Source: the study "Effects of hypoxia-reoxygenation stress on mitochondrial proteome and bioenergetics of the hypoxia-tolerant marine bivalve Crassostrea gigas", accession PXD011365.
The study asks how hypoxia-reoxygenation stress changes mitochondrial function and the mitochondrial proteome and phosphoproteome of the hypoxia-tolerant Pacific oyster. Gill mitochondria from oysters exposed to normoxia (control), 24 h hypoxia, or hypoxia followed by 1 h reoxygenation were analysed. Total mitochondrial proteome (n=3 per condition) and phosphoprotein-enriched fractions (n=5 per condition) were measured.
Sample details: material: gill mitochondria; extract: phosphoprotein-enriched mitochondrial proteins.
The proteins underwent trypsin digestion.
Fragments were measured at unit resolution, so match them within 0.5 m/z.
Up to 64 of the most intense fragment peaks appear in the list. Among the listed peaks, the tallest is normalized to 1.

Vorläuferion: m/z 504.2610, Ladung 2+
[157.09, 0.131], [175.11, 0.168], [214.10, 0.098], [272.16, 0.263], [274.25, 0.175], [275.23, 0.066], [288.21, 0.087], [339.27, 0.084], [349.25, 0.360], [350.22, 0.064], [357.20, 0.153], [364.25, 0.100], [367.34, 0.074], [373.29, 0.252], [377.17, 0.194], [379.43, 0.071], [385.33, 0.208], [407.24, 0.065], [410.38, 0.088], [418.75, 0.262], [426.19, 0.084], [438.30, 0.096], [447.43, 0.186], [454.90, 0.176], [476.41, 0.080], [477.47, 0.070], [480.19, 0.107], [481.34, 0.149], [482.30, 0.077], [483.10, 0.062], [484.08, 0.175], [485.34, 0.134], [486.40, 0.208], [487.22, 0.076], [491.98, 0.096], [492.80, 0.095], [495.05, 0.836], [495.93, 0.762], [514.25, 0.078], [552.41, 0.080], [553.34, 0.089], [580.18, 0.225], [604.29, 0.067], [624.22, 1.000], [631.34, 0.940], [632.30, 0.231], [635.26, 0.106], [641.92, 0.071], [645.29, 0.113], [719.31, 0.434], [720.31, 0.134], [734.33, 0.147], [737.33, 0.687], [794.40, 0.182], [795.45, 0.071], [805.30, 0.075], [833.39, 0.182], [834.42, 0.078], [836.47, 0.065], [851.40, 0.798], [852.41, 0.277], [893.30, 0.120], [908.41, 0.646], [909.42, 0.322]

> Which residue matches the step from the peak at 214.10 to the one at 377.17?
The match is tyrosine (Y): gap 163.07, residue mass 163.06.

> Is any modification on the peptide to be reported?
No reportable modification.

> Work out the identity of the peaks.
b2	157.09
y1	175.11
b3	214.10
y2	274.25
y3	373.29
b4	377.17
y7²⁺	426.19
y8²⁺	454.90
precursor-H2O²⁺	495.05
y5	631.34
y5 13C	632.30
b6	635.26
b7	734.33
y6	794.40
y6 13C	795.45
b8	833.39
y7	851.40
y7 13C	852.41
y8	908.41
y8 13C	909.42

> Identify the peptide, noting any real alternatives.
{"VGGYEEVVR": "very high, 99%"}